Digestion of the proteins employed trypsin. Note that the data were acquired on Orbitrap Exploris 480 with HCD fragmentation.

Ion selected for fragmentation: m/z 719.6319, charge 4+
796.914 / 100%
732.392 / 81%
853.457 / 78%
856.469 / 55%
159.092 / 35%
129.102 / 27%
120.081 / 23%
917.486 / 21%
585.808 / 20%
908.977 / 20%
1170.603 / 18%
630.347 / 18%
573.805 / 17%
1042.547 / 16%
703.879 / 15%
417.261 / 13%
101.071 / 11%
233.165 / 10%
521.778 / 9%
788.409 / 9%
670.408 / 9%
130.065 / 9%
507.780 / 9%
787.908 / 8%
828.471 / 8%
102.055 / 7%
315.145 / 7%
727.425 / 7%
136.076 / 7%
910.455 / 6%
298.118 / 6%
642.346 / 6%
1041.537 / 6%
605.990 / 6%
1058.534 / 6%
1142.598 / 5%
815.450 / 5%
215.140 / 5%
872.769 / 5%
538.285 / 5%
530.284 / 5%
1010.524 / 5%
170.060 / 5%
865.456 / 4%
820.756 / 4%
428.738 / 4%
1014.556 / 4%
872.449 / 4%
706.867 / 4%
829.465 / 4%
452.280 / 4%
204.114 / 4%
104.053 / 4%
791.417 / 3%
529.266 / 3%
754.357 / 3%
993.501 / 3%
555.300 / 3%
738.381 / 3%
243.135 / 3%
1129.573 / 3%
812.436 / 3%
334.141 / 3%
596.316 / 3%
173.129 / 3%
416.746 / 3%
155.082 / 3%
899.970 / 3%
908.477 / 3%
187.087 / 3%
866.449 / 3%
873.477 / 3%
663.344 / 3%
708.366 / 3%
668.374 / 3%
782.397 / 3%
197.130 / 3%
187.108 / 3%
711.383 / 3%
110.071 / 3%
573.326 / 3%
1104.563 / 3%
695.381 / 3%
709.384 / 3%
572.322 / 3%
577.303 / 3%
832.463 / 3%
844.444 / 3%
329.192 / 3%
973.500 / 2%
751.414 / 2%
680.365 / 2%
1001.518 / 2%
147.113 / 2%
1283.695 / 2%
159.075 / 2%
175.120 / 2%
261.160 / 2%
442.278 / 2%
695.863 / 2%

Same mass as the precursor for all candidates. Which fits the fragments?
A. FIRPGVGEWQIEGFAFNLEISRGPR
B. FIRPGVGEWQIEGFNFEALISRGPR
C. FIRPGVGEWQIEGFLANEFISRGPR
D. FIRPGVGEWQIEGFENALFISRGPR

It's C: FIRPGVGEWQIEGFLANEFISRGPR. b and y ions with a match: 25 for A, 25 for B, 28 for C and 26 for D.

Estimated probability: 0.99
Ions assigned:
796.914: y14^2+
732.392: y13^2+
853.457: y15^2+
856.469: b8
159.092: immonium W
120.081: immonium F
917.486: y16^2+
585.808: b10^2+
908.977: y16-NH3^2+
1170.603: b10
630.347: y11^2+
573.805: y10^2+
1042.547: b9
703.879: y12^2+
417.261: b3
101.071: immonium Q
233.165: a2
521.778: b9^2+
788.409: y14-NH3^2+
670.408: b6
787.908: y14-H2O^2+
828.471: a8
102.055: immonium E
315.145: int WQ
727.425: b7
642.346: b11^2+
1058.534: y9-NH3
815.450: y7-NH3
215.140: int IE-CO
538.285: y9^2+
1010.524: y17^2+
865.456: b15^2+
428.738: b8^2+
1014.556: a9
872.449: y23^3+
706.867: b12^2+
555.300: y5-NH3
243.135: int IE
1129.573: y10-NH3
334.141: int EGF
416.746: y7^2+
155.082: int PG
908.477: y16-H2O^2+
572.322: y5
844.444: y15-H2O^2+
329.192: y3
1001.518: y17-H2O^2+
1283.695: b11
175.120: y1
261.160: b2